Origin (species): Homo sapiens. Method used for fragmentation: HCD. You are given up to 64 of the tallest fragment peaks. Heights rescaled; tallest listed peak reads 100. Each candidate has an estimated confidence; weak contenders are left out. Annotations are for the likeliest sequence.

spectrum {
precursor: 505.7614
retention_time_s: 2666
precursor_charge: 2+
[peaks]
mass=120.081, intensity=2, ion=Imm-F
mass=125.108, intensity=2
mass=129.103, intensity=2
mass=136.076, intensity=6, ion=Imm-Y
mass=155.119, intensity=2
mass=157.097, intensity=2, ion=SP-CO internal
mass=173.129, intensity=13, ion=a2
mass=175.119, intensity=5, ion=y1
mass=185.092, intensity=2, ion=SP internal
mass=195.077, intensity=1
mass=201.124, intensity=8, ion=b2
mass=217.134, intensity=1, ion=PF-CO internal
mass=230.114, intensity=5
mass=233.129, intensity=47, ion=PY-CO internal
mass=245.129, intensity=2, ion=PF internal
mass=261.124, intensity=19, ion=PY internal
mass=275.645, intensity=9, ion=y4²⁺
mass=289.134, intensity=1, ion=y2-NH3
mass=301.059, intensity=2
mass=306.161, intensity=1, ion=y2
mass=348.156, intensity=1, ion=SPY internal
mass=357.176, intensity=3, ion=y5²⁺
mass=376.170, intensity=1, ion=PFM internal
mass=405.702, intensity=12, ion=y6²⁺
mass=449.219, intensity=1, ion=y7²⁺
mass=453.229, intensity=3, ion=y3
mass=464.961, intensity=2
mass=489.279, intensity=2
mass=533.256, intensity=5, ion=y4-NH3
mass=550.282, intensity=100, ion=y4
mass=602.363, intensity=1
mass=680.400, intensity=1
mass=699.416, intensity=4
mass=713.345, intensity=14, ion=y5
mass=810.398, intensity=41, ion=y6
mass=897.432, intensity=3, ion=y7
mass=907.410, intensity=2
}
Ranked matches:
* LSPYPFMR (99%)
Chemical formula: C48H71N11O11S
Monoisotopic mass: 1009.5055 Da
Mass error: +2.7 ppm
Share of listed intensity explained: 92%
Bonds covered: 7 of 7
Source protein: Transmembrane protein 182 (TMEM182, Q6ZP80)
Position in protein: 91-98
Protein's organism: Homo sapiens
Precursor neutral mass: 1009.508 Da
Order not shown by the fragments: none